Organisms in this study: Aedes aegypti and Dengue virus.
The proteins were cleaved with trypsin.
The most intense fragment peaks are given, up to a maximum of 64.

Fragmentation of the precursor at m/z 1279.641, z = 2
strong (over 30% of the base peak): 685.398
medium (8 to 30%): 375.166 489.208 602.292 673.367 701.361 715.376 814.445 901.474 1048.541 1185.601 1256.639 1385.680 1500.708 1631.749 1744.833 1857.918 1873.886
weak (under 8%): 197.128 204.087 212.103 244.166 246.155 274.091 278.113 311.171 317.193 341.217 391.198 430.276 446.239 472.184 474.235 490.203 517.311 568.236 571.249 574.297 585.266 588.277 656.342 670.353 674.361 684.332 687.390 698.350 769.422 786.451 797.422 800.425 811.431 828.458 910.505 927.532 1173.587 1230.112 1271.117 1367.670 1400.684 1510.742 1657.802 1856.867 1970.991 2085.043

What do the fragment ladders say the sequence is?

Precursor: m/z 1279.641; charge: 2+; neutral mass: 2557.267 Da.

Starting from water plus a proton (19.018), the y series reads from the C-terminus:
y2 246.155: +227.137 = a gap that may be A + R, or L/I + N, or Q + V (this step gives no order)
y3 317.193: +71.038 = A
y4 430.276: +113.083 = L/I
y5 517.311: +87.035 = S
y7 685.398: +168.087 = a gap that may be A + P (this step gives no order)
y8 800.425: +115.027 = D
y9 901.474: +101.049 = T
y10 1048.541: +147.067 = F
y11 1185.601: +137.060 = H
y12 1256.639: +71.038 = A
y13 1385.680: +129.041 = E
y14 1500.708: +115.028 = D
y15 1631.749: +131.041 = M
y16 1744.833: +113.084 = L/I
y17 1857.918: +113.085 = L/I
y18 1970.991: +113.073 = L/I
y19 2085.043: +114.052 = N
MH+ exceeds the last y ion by 473.23, corresponding to unidentified residues

b series, read from the N-terminus, beginning at a proton (1.007):
b2 197.128: +196.121 = a gap that may be P + V (this step gives no order)
b3 311.171: +114.043 = N
b4 474.235: +163.064 = Y
b5 588.277: +114.042 = N
b6 701.361: +113.084 = L/I
b7 814.445: +113.084 = L/I
b8 927.532: +113.087 = L/I
b10 1173.587: +246.055 = a gap that may be D + M (this step gives no order)
b ion 1510.742: +337.155 = unidentified residues
b ion 1657.802: +147.060 = F
b ion 1873.886: +216.084 = a gap that may be D + T, or E + S (this step gives no order)

Result: <196.121>NYNLLLMDEAHFTD<168.087>SLA<227.137>, incomplete where a mass is shown. Each L may be isoleucine.

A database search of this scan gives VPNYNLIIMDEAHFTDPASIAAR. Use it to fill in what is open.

The gap of 196.121 is VP, calculated 196.121.
The gap of 168.087 is PA, calculated 168.090.
The gap of 227.137 is AR, calculated 227.138.
Total: 2557.264 Da calculated, 2557.267 Da from the precursor.

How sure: 99%
Assignments: b2 (197.13); int PN (212.10); y2 (246.16); int NY (278.11); b3 (311.17); y3 (317.19); int NLI (341.22); int PNY (375.17); int YNL (391.20); y4 (430.28); a4 (446.24); b4 (474.24); int PNYN (489.21); y5 (517.31); b5-NH3 (571.25); b5 (588.28); int PNYNL (602.29); a6 (673.37); b6-NH3 (684.33); y7 (685.40); b6 (701.36); int PNYNLI (715.38); a7 (786.45); b7-NH3 (797.42); y8 (800.43); b7 (814.45); y9 (901.47); b8-NH3 (910.51); b8 (927.53); y10 (1048.54); b10 (1173.59); y11 (1185.60); y22(2+) (1230.11); y12 (1256.64); precursor-NH3(2+) (1271.12); y13-H2O (1367.67); y13 (1385.68); y14 (1500.71); b13 (1510.74); y15 (1631.75); b14 (1657.80); y16 (1744.83); b16-NH3 (1856.87); y17 (1857.92); b16 (1873.89); y18 (1970.99); y19 (2085.04)